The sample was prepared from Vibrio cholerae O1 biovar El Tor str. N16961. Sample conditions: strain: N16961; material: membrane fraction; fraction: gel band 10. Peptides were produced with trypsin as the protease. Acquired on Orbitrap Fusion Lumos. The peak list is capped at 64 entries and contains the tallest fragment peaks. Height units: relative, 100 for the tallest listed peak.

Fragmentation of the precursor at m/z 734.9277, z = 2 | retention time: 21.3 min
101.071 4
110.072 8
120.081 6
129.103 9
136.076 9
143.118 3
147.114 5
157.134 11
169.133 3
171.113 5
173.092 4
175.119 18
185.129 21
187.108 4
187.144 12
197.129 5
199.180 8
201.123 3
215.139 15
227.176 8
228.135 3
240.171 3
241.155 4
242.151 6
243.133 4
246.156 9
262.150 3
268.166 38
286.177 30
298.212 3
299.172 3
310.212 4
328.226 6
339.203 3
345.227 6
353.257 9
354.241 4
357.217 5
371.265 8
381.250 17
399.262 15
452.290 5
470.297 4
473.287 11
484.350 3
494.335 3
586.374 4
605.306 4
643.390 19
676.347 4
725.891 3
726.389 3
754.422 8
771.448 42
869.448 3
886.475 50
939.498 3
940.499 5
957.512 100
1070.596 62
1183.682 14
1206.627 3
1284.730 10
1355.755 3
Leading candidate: IATLLADQGIQVAR
Estimated probability: 0.99
Precursor error: -0.1 ppm
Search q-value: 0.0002
Protein: RNA polymerase sigma-54 factor (VC_2529, Q9KP49)
Location: 452-465
Fragment matches:
957.512	y9
1070.596	y10
886.475	y8
771.448	y7
268.166	b3-H2O
286.177	b3
185.129	b2
643.390	y6
175.119	y1
381.250	b4-H2O
399.262	b4
215.139	TL internal
1183.682	y11
187.144	TL-CO internal
157.134	a2
473.287	y4
1284.730	y12
246.156	y2
371.265	a4
227.176	LL internal
754.422	y7-NH3
199.180	LL-CO internal
345.227	y3
242.151	IQ internal
328.226	TLL internal
171.113	GI internal
197.129	TL-H2O internal
101.071	Imm-Q
586.374	y5
173.092	AT internal
310.212	TLL-H2O internal
143.118	GI-CO internal
494.335	b5-H2O
299.172	QGI internal
228.135	QV internal
1355.755	y13
298.212	LLA internal
869.448	y8-NH3
939.498	y9-H2O